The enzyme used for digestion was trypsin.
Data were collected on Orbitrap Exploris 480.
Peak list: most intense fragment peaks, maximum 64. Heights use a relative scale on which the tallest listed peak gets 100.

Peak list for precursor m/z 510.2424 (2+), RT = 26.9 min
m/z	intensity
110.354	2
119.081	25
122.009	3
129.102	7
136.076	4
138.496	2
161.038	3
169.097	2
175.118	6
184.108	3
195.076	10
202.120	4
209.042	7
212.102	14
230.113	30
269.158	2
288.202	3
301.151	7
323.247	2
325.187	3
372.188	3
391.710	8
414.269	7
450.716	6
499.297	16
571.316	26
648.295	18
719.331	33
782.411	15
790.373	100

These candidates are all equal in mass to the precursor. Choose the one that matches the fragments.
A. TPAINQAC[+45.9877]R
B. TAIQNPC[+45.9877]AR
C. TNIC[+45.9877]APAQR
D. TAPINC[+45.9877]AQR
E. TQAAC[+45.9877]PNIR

Candidate E. b and y ions matched: 1 for A, 1 for B, 1 for C, 1 for D and 9 for E.

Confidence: confident
Marked peaks: {"175.12": "y1 +R", "288.20": "y2 +I", "499.30": "y4 +PN", "648.30": "y5 +C[+45.9877]", "719.33": "y6 +A", "790.37": "y7 +A", "230.11": "b2 +TQ", "301.15": "b3 +A", "372.19": "b4 +A", "212.10": "b2-H2O", "202.12": "a2", "325.19": "internal PNI"}